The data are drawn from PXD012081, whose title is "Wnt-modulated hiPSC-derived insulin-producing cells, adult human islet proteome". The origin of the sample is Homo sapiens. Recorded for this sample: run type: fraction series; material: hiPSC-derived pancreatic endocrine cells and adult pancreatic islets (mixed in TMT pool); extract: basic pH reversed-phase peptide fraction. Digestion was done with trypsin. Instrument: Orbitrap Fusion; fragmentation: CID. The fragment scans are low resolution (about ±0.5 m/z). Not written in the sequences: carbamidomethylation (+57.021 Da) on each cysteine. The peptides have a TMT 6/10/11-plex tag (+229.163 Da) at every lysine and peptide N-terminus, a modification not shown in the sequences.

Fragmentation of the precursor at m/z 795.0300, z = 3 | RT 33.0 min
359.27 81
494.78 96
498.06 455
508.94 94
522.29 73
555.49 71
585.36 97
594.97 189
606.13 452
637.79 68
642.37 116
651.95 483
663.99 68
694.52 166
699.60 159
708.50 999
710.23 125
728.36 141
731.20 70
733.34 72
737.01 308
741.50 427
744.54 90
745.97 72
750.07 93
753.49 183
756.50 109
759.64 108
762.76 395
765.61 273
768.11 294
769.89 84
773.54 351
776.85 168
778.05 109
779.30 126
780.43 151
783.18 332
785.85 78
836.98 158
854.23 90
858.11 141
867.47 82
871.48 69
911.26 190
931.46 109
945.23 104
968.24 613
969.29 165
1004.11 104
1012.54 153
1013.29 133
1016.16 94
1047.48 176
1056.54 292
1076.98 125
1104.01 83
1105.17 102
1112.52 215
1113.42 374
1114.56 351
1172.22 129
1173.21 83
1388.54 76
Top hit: HSMGPGGYGDNLGGGQM(ox)YSPR 99%
Modified residues: oxidation on M17
Formula: C97[13C]4H152N29[15N]O33S2
Theoretical neutral mass: 2382.0684 Da
Matched intensity: 41%
Bond coverage: 13 of 20
Organism: Homo sapiens
Neutral mass: 2382.068 Da
Residues the ladder does not order: H1-M3, P5-Y8, G9-D10, G15-Q16
Identified fragments:
  359.27 y(3)
  522.29 y(4)
  854.23 y(7)
  911.26 y(8)
  968.24 y(9)
  871.48 y(17)²⁺
  585.36 b(3)
  642.37 b(4)
  508.94 b(8)²⁺
  594.97 b(10)²⁺
  651.95 b(11)²⁺
  708.50 b(12)²⁺
  737.01 b(13)²⁺
  858.11 b(16)²⁺
  931.46 b(17)²⁺
  1013.29 b(18)²⁺
  1056.54 b(19)²⁺
  1105.17 b(20)²⁺
  780.43 y(6)-NH3
  756.50 b(14)-H2O²⁺
  1004.11 b(18)-H2O²⁺
  1047.48 b(19)-H2O²⁺
  969.29 y(9) 13C